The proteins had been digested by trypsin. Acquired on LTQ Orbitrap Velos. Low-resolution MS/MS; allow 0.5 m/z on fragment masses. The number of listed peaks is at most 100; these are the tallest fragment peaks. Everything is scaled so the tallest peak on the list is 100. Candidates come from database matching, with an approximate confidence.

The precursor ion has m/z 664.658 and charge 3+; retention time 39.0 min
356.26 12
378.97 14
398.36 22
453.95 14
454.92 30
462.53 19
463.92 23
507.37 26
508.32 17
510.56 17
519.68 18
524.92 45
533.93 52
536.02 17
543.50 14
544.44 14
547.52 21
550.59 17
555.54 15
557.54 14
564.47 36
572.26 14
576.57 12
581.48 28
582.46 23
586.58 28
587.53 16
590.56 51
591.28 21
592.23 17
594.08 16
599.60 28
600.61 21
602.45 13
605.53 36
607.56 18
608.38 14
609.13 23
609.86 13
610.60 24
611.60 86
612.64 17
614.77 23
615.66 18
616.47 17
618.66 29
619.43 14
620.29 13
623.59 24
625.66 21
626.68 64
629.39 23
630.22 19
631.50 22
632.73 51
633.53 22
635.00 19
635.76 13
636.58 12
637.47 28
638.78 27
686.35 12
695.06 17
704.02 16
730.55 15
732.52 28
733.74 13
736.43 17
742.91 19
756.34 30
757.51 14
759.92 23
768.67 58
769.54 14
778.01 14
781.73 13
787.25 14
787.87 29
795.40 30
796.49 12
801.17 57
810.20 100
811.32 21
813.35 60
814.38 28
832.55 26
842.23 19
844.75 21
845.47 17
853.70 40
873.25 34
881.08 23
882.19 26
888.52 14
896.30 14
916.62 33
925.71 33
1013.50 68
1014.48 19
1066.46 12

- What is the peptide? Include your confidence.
  AASGSPARPATVLGTM(ox)EM(ox)GR (firm, 98%)

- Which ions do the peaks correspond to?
  b12++ = 533.93, b13++ = 590.56, y11++ = 599.60, b16++ = 742.91, y6 = 756.34, y6 M+1 = 757.51, b9 = 795.40, b9 M+1 = 796.49, y15++ = 810.20, y7 = 813.35, y7 M+1 = 814.38, y16++ = 853.70, b18++ = 881.08, y17++ = 882.19, y18++ = 925.71, b12 = 1066.46

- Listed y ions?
  y6, y7, y11, y15, y16, y17 and y18.

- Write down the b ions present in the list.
  b9, b12, b13, b16 and b18.

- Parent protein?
  Aldo-keto reductase family 7 member A2 (AKR7A2, A0AAA9S338), residues 149 to 168.